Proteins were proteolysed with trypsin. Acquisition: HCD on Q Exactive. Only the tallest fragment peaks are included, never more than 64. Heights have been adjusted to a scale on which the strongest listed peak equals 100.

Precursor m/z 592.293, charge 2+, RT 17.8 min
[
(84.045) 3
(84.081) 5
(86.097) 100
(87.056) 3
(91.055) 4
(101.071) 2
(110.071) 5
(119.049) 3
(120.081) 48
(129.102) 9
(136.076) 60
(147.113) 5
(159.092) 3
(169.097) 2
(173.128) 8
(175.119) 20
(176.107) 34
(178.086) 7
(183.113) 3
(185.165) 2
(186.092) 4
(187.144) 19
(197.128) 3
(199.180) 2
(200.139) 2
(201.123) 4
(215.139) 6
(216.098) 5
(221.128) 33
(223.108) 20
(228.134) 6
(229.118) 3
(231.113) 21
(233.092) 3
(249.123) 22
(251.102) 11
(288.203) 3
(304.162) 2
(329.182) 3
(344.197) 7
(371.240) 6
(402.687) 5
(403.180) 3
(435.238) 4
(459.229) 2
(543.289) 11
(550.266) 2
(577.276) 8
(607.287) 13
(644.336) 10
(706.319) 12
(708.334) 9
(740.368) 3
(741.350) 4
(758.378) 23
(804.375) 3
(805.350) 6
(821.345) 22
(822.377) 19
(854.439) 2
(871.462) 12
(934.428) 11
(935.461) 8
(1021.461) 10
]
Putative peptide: FTINTGDM[Oxidation]IR
P(correct): 99%
Elemental formula: C50H82N14O17S; Backbone bonds with an ion: 8 of 9; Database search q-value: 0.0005; Measured neutral mass: 1182.571 Da; Order not shown by the fragments: F1-T2
Marked peaks: 175.12 y1; 288.20 y2; 435.24 y3; 550.27 y4; 607.29 y5; 708.33 y6; 822.38 y7; 935.46 y8; 249.12 b2; 371.24 y3-CH4SO; 543.29 y5-CH4SO; 644.34 y6-CH4SO; 758.38 y7-CH4SO; 805.35 y7-NH3; 402.69 y7-H2O²⁺; 403.18 y7-NH3²⁺; 871.46 y8-CH4SO; 231.11 b2-H2O; 344.20 b3-H2O; 221.13 a2; 187.14 int(TI-CO); 197.13 int(TI-H2O); 200.14 int(IN-CO); 215.14 int(TI); 216.10 int(NT); 228.13 int(IN); 329.18 int(TIN); 86.10 imm L/I; 87.06 imm N; 120.08 imm F
Probably mixed in: YSIDEC[Carbamidomethyl]LER (2+), giving 251.10 b2; 304.16 y2; 577.28 y4; 706.32 y5; 821.35 y6; 934.43 y7; 1021.46 y8